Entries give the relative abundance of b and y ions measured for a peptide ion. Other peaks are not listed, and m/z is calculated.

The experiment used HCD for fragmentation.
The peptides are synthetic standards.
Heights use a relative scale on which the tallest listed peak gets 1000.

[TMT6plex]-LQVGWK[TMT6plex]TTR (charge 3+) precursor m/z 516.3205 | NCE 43
ion at 175.119, 960 (y1) / ion at 276.167, 140 (y2) / ion at 343.254, 640 (b1) / ion at 367.740, 50 (y4++) / ion at 377.214, 140 (y3) / ion at 460.779, 40 (y5++)
ion at 471.313, 1000 (b2) / ion at 489.290, 150 (y6++) / ion at 538.824, 150 (y7++) / ion at 570.381, 230 (b3) / ion at 585.874, 380 (b6++) / ion at 602.854, 370 (y8++)
ion at 627.403, 520 (b4) / ion at 636.397, 130 (b7++) / ion at 734.472, 60 (y4) / ion at 813.482, 100 (b5) / ion at 920.552, 90 (y5) / ion at 977.573, 160 (y6)
ion at 1076.641, 100 (y7) / ion at 1204.700, 40 (y8)

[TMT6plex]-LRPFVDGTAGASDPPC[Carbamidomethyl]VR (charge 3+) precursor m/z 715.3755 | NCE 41
ion at 175.119, 100 (y1) / ion at 250.181, 10 (b2++) / ion at 274.187, 30 (y2) / ion at 314.665, 30 (y5++) / ion at 343.254, 30 (b1) / ion at 372.242, 30 (b4++)
ion at 421.776, 10 (b5++) / ion at 434.218, 20 (y3) / ion at 479.290, 310 (b6++) / ion at 499.355, 30 (b2) / ion at 507.800, 50 (b7++) / ion at 531.271, 80 (y4)
ion at 558.324, 80 (b8++) / ion at 593.843, 70 (b9++) / ion at 622.353, 160 (b10++) / ion at 628.324, 1000 (y5) / ion at 657.872, 40 (b11++) / ion at 701.388, 20 (b12++)
ion at 758.901, 90 (b13++) / ion at 842.545, 10 (b5) / ion at 957.572, 40 (b6) / ion at 1014.593, 20 (b7) / ion at 1115.641, 10 (b8) / ion at 1243.700, 10 (b10)

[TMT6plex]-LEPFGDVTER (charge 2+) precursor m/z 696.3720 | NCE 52
ion at 175.119, 1000 (y1) / ion at 304.162, 120 (y2) / ion at 310.156, 10 (y5++) / ion at 343.254, 630 (b1) / ion at 405.209, 70 (y3) / ion at 472.297, 630 (b2)
ion at 504.278, 250 (y4) / ion at 569.350, 110 (b3) / ion at 619.305, 20 (y5) / ion at 676.326, 20 (y6) / ion at 716.418, 20 (b4) / ion at 773.440, 20 (b5)
ion at 823.394, 10 (y7) / ion at 888.466, 90 (b6) / ion at 920.447, 30 (y8)

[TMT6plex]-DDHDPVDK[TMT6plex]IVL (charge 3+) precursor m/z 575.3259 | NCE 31
ion at 231.170, 40 (y2) / ion at 299.145, 170 (b3++) / ion at 345.197, 30 (b1) / ion at 356.659, 1000 (b4++) / ion at 405.185, 280 (b5++) / ion at 454.719, 180 (b6++)
ion at 460.224, 110 (b2) / ion at 506.834, 120 (y7++) / ion at 512.233, 200 (b7++) / ion at 597.283, 120 (b3) / ion at 690.862, 50 (b8++) / ion at 701.512, 70 (y4)
ion at 712.310, 480 (b4) / ion at 747.404, 40 (b9++) / ion at 816.539, 170 (y5) / ion at 915.608, 30 (y6) / ion at 1012.660, 110 (y7)

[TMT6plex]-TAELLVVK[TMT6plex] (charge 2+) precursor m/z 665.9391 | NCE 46
ion at 331.218, 300 (b1) / ion at 376.276, 320 (y1) / ion at 402.255, 260 (b2) / ion at 475.344, 220 (y2) / ion at 531.298, 1000 (b3) / ion at 574.413, 120 (y3)
ion at 644.382, 580 (b4) / ion at 687.497, 50 (y4) / ion at 757.466, 330 (b5) / ion at 800.581, 20 (y5) / ion at 856.534, 90 (b6)

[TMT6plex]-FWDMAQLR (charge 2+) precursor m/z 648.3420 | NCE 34
ion at 175.119, 580 (y1) / ion at 288.203, 120 (y2) / ion at 377.239, 330 (b1) / ion at 416.262, 20 (y3) / ion at 487.299, 50 (y4) / ion at 563.318, 90 (b2)
ion at 618.339, 1000 (y5) / ion at 678.345, 1000 (b3) / ion at 733.366, 100 (y6) / ion at 809.385, 210 (b4) / ion at 880.422, 230 (b5) / ion at 919.445, 240 (y7)
ion at 1008.481, 220 (b6) / ion at 1121.565, 110 (b7)

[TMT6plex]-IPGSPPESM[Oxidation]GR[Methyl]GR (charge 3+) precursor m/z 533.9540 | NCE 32
ion at 175.119, 30 (y1) / ion at 230.143, 30 (y4++) / ion at 232.140, 20 (y2) / ion at 343.254, 810 (b1) / ion at 347.177, 230 (y6++) / ion at 497.328, 40 (b3)
ion at 508.751, 100 (y9++) / ion at 552.267, 20 (y10++) / ion at 580.777, 20 (y11++) / ion at 584.361, 420 (b4) / ion at 629.304, 1000 (y12++) / ion at 693.346, 20 (y6)
ion at 713.372, 10 (b12++) / ion at 907.509, 50 (b7) / ion at 919.441, 10 (y8)

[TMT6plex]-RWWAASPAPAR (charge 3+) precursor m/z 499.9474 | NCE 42
ion at 172.108, 20 (y3++) / ion at 175.119, 1000 (y1) / ion at 193.639, 150 (b1++) / ion at 246.156, 50 (y2) / ion at 256.153, 90 (y5++) / ion at 286.679, 70 (b2++)
ion at 299.669, 20 (y6++) / ion at 343.209, 440 (y3) / ion at 379.719, 130 (b3++) / ion at 386.271, 190 (b1) / ion at 414.246, 240 (y4) / ion at 415.237, 280 (b4++)
ion at 450.756, 150 (b5++) / ion at 494.272, 540 (b6++) / ion at 511.299, 640 (y5) / ion at 542.798, 140 (b7++) / ion at 572.351, 70 (b2) / ion at 578.317, 170 (b8++)
ion at 598.331, 240 (y6) / ion at 662.362, 40 (b10++) / ion at 669.368, 200 (y7) / ion at 740.405, 130 (y8) / ion at 758.430, 50 (b3) / ion at 829.467, 50 (b4)
ion at 900.504, 40 (b5) / ion at 926.484, 50 (y9) / ion at 987.536, 60 (b6) / ion at 1112.564, 30 (y10) / ion at 1155.626, 20 (b8)

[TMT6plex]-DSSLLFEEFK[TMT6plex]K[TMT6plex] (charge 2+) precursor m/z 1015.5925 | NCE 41
ion at 345.197, 600 (b1) / ion at 376.276, 540 (y1) / ion at 432.229, 340 (b2) / ion at 519.261, 1000 (b3) / ion at 569.847, 30 (y5++) / ion at 632.345, 940 (b4)
ion at 643.381, 40 (y6++) / ion at 699.924, 30 (y7++) / ion at 733.534, 320 (y2) / ion at 745.429, 790 (b5) / ion at 843.498, 50 (y10++) / ion at 880.602, 330 (y3)
ion at 892.498, 340 (b6) / ion at 1009.645, 280 (y4) / ion at 1021.540, 310 (b7) / ion at 1138.687, 280 (y5) / ion at 1150.583, 260 (b8) / ion at 1285.756, 370 (y6)
ion at 1297.651, 90 (b9) / ion at 1398.840, 170 (y7) / ion at 1511.924, 50 (y8) / ion at 1598.956, 30 (y9)

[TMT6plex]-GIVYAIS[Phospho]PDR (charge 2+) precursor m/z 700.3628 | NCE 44
ion at 175.119, 1000 (y1) / ion at 287.192, 660 (b1) / ion at 290.146, 30 (y2) / ion at 387.199, 310 (y3) / ion at 400.276, 870 (b2) / ion at 499.344, 810 (b3)
ion at 662.407, 590 (b4) / ion at 733.445, 310 (b5) / ion at 846.529, 30 (b6)

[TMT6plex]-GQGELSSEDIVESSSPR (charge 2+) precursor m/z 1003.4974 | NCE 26
ion at 175.119, 50 (y1) / ion at 272.172, 200 (y2) / ion at 287.192, 180 (b1) / ion at 359.204, 130 (y3) / ion at 415.250, 390 (b2) / ion at 446.236, 110 (y4)
ion at 472.272, 120 (b3) / ion at 533.268, 870 (y5) / ion at 601.314, 640 (b4) / ion at 662.310, 220 (y6) / ion at 714.398, 320 (b5) / ion at 761.379, 160 (y7)
ion at 801.430, 230 (b6) / ion at 874.463, 1000 (y8) / ion at 888.462, 70 (b7) / ion at 989.490, 270 (y9) / ion at 1017.505, 200 (b8) / ion at 1118.532, 60 (y10)
ion at 1132.532, 670 (b9) / ion at 1205.564, 110 (y11) / ion at 1245.616, 120 (b10) / ion at 1292.596, 160 (y12) / ion at 1344.684, 110 (b11) / ion at 1405.681, 140 (y13)
ion at 1473.727, 180 (b12) / ion at 1591.745, 80 (y15) / ion at 1647.791, 30 (b14) / ion at 1734.823, 30 (b15)

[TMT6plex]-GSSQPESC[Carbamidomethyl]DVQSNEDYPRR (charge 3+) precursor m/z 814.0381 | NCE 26
ion at 175.119, 110 (y1) / ion at 214.640, 40 (y3++) / ion at 287.192, 20 (b1) / ion at 296.172, 1000 (y4++) / ion at 353.685, 40 (y5++) / ion at 374.224, 20 (b2)
ion at 418.206, 10 (y6++) / ion at 428.273, 40 (y3) / ion at 461.256, 40 (b3) / ion at 475.228, 10 (y7++) / ion at 518.744, 30 (y8++) / ion at 582.773, 20 (y9++)
ion at 589.314, 320 (b4) / ion at 591.336, 110 (y4) / ion at 632.307, 230 (y10++) / ion at 689.821, 10 (y11++) / ion at 706.363, 10 (y5) / ion at 815.410, 120 (b6)
ion at 902.442, 50 (b7) / ion at 926.400, 40 (y15++) / ion at 949.449, 10 (y7) / ion at 1036.481, 20 (y8) / ion at 1062.472, 20 (b8) / ion at 1077.461, 10 (y18++)
ion at 1133.498, 70 (b18++) / ion at 1164.539, 20 (y9) / ion at 1177.499, 200 (b9) / ion at 1263.608, 20 (y10) / ion at 1276.568, 50 (b10) / ion at 1404.626, 20 (b11)
ion at 1849.771, 110 (b15)

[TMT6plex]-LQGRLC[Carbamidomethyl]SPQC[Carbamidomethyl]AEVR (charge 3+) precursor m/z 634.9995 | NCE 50
ion at 175.119, 1000 (y1) / ion at 202.119, 20 (y3++) / ion at 274.187, 770 (y2) / ion at 342.721, 100 (b4++) / ion at 343.254, 490 (b1) / ion at 399.263, 30 (b5++)
ion at 403.230, 40 (y3) / ion at 471.313, 350 (b2) / ion at 474.267, 100 (y4) / ion at 479.279, 120 (b6++) / ion at 522.795, 220 (b7++) / ion at 528.334, 180 (b3)
ion at 571.321, 40 (b8++) / ion at 634.298, 140 (y5) / ion at 635.350, 120 (b9++) / ion at 684.435, 20 (b4) / ion at 715.366, 30 (b10++) / ion at 762.356, 80 (y6)
ion at 815.406, 10 (b12++) / ion at 859.409, 240 (y7) / ion at 946.441, 90 (y8) / ion at 957.550, 10 (b6) / ion at 1106.472, 70 (y9) / ion at 1219.556, 40 (y10)
ion at 1269.693, 10 (b9)

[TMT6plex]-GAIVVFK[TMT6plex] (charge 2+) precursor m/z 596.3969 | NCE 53
ion at 287.192, 440 (b1) / ion at 358.229, 1000 (b2) / ion at 376.276, 220 (y1) / ion at 471.313, 690 (b3) / ion at 523.344, 90 (y2) / ion at 570.381, 270 (b4)
ion at 622.413, 60 (y3) / ion at 669.450, 40 (b5) / ion at 721.481, 20 (y4)